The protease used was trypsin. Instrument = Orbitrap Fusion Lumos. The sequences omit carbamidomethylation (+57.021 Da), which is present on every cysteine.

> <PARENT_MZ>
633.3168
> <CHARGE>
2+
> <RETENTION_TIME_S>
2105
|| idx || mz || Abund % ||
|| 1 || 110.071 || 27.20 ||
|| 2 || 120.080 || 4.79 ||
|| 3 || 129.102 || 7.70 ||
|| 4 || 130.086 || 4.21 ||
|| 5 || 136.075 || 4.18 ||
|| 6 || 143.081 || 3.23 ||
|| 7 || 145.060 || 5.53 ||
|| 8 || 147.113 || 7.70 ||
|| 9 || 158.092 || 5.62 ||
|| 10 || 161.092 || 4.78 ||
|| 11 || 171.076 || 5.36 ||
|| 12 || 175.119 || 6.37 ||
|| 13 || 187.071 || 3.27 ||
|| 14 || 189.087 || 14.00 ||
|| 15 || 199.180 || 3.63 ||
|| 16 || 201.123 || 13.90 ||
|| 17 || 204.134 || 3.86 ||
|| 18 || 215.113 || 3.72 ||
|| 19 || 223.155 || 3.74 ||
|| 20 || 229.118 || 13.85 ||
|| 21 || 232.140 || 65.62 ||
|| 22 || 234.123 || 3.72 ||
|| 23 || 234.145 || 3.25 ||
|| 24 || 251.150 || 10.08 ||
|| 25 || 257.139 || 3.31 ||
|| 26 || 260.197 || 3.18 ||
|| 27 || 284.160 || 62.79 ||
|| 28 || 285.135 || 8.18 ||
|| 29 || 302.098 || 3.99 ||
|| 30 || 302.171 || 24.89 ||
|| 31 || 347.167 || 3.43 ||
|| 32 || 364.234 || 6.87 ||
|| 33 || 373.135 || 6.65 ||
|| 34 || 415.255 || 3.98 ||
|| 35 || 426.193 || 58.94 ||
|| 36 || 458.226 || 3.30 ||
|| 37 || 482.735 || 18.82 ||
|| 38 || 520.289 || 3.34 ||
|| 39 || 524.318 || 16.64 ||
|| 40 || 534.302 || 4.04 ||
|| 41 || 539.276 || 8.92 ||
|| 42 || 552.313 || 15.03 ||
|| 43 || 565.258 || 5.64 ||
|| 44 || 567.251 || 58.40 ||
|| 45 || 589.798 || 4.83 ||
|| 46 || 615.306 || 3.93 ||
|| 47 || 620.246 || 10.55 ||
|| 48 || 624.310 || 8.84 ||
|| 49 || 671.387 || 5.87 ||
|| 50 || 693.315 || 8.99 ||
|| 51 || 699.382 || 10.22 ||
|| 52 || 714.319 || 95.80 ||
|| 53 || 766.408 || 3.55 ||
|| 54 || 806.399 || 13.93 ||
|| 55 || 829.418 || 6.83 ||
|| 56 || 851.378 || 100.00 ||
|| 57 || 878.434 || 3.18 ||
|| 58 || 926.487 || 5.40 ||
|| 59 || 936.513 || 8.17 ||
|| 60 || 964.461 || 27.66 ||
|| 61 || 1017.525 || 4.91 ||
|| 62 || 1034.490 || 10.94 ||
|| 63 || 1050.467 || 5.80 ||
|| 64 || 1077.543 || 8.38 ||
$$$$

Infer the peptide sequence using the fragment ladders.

Precursor m/z 633.3168 at 2+ works out to 1264.619 Da neutral mass.

Here is the y series, read from the C-terminus and starting from water plus a proton (19.018):
y1 175.119: +156.101 = R
y2 232.140: +57.021 = G
y3 347.167: +115.027 = D
y5 567.251: +220.084 = possibly G + Y (order not shown)
y6 714.319: +147.068 = F
y7 851.378: +137.059 = H
y8 964.461: +113.083 = L/I
y9 1077.543: +113.082 = L/I
How far from the last y ion to MH+? 188.08 = possibly S + T (order not shown)

Here is the b series, read from the N-terminus and starting from a proton (1.007):
b2 189.087: +188.080 = possibly G + M, or S + T (order not shown)
b3 302.171: +113.084 = L/I
b4 415.255: +113.084 = L/I
b5 552.313: +137.058 = H
b6 699.382: +147.069 = F
b(n) 1034.490: +335.108 = unidentified residues
Gap between the last b ion and the whole peptide (MH+, less water): 213.13 = possibly G + R, or N + V (order not shown)

Combined: [gap 188.080]LLHF[gap 220.084]DGR. These steps give only the mass of each gap. Any L could be I.

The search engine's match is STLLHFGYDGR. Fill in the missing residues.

188.080 = ST (calculated 188.080)
220.084 = GY (calculated 220.085)
Total: 1264.620 Da calculated, 1264.619 Da from the precursor.

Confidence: 99%
What each peak is: 175.119 is y1, 232.140 is y2, 347.167 is y3, 567.251 is y5, 714.319 is y6, 851.378 is y7, 426.193 is y7^2+, 964.461 is y8, 482.735 is y8^2+, 1077.543 is y9, 539.276 is y9^2+, 589.798 is y10^2+, 189.087 is b2, 302.171 is b3, 415.255 is b4, 552.313 is b5, 699.382 is b6, 1034.490 is b9, 158.092 is y1-NH3, 215.113 is y2-NH3, 171.076 is b2-H2O, 284.160 is b3-H2O, 534.302 is b5-H2O, 161.092 is a2, 524.318 is a5, 671.387 is a6, 624.310 is parent-H2O^2+, 223.155 is internal-LH-CO, 251.150 is internal-LH, 257.139 is internal-HF-CO, 285.135 is internal-HF, 364.234 is internal-LLH, 110.071 is immonium H, 120.080 is immonium F, 136.075 is immonium Y